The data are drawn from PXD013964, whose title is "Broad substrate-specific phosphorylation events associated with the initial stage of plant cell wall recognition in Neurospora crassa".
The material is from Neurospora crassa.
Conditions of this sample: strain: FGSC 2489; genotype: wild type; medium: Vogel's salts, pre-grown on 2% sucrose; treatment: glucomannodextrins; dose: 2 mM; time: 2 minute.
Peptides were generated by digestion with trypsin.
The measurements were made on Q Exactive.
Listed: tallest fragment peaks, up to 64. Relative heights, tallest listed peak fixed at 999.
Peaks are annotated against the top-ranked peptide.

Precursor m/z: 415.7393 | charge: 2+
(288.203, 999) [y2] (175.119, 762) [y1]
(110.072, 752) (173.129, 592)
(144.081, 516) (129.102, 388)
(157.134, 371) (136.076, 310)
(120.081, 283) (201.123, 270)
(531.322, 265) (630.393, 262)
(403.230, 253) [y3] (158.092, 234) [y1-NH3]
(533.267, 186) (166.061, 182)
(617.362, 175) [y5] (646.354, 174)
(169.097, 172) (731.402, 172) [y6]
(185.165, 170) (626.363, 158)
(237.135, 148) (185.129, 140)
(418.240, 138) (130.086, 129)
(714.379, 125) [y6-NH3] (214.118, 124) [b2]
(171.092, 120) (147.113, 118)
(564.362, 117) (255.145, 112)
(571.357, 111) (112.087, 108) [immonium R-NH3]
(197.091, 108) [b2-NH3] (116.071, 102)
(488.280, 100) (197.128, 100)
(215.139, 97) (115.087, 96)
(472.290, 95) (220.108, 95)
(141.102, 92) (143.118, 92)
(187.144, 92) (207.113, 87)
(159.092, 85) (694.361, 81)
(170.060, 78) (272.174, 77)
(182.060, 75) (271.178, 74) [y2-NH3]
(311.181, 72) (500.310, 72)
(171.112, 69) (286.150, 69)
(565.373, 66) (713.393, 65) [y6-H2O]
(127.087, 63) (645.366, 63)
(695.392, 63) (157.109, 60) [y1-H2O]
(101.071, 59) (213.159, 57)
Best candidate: VNTIDLR (very strong)
PTMs: none | Molecular formula: C35H63N11O12 | Theoretical neutral mass: 829.4658 Da | Precursor error: -2.1 ppm | Backbone bonds with an ion: 5 of 6 | Residues whose order the peaks leave open: T3-I4